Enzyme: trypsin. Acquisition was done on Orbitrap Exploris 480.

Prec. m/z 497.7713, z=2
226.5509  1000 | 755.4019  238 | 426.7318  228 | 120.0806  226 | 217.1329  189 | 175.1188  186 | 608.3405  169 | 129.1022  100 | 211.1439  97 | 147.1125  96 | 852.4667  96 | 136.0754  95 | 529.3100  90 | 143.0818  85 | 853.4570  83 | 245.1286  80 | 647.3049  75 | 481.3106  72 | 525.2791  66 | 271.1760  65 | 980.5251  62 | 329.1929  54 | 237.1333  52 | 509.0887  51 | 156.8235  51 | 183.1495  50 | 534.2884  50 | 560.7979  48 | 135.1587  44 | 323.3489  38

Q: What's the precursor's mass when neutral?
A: Computed: 993.528 Da. Method: (m/z − 1.00728) × 2.

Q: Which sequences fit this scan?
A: AAPFLNSFK
How sure: almost certain, 98%

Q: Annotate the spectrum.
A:
imm(F) 120.0806
y1-H2O 129.1022
b2 143.0818
y1 147.1125
y7^2 426.7318
y5 608.3405
y6 755.4019
y7 852.4667